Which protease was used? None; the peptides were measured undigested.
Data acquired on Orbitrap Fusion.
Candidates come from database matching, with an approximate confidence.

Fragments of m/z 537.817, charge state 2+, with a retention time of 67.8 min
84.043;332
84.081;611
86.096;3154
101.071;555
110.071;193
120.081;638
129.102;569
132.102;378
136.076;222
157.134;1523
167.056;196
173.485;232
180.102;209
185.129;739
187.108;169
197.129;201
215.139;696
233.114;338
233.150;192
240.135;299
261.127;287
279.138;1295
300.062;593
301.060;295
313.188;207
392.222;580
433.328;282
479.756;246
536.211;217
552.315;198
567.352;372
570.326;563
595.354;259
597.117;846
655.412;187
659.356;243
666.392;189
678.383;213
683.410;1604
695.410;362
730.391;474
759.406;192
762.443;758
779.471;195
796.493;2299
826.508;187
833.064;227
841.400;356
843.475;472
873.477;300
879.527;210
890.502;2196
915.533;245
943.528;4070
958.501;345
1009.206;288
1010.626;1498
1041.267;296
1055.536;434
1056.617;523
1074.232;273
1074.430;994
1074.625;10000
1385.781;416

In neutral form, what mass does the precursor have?
1073.619 Da, which is the difference m/z − 1.00728 multiplied by 2.

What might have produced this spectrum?
ALQKEILM[+15.9949]L 99%

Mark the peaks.
132.102 (y1), 279.138 (y2), 392.222 (y3), 762.443 (y6), 890.502 (y7), 185.129 (b2), 313.188 (b3), 570.326 (b5), 683.410 (b6), 796.493 (b7), 943.528 (b8), 215.139 (y2-CH4SO), 261.127 (y2-H2O), 826.508 (y7-CH4SO), 873.477 (y7-NH3), 552.315 (b5-H2O), 779.471 (b7-NH3), 879.527 (b8-CH4SO), 157.134 (a2), 655.412 (a6), 915.533 (a8), 1074.625 (prec), 84.043 (immonium E-H2O), 84.081 (immonium K-NH3), 86.096 (immonium L/I), 101.071 (immonium Q)

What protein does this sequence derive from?
Serine/threonine-protein kinase MRCK beta (CDC42BPB, Q9Y5S2), residues 728 to 736.

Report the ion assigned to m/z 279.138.
m/z 279.138, ion y2, the last 2 residues (ML), charge 1+.